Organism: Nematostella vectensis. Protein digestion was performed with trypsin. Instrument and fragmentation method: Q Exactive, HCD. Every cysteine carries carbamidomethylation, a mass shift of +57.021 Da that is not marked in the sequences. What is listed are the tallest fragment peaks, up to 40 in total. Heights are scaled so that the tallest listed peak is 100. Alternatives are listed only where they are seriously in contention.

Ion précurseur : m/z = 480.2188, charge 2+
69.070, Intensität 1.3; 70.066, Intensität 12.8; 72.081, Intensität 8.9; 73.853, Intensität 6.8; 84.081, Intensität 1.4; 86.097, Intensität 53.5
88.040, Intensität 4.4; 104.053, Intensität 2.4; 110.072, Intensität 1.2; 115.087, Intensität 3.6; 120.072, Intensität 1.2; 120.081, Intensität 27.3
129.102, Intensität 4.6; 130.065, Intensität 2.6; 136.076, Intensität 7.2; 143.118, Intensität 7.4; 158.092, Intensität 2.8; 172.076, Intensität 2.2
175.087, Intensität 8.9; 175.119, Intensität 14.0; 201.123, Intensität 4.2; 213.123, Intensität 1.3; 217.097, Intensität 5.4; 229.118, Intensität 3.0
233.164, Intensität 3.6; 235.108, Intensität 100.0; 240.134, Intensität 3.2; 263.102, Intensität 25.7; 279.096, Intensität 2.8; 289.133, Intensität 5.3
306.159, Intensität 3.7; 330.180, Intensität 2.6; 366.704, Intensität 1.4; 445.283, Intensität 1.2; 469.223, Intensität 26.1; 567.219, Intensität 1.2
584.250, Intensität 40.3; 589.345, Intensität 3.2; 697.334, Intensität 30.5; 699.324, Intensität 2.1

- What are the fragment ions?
  * 175.119 = y1+
* 306.159 = y2+
* 469.223 = y3+
* 584.250 = y4+
* 697.334 = y5+
* 263.102 = b2+
* 158.092 = y1-NH3+
* 289.133 = y2-NH3+
* 567.219 = y4-NH3+
* 88.040 = a1+
* 235.108 = a2+
* 201.123 = int ID-CO
* 229.118 = int ID
* 279.096 = int DY
* 86.097 = immonium L/I
* 104.053 = immonium M
* 120.081 = immonium F
* 136.076 = immonium Y

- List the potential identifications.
  DFIDYMR (secure)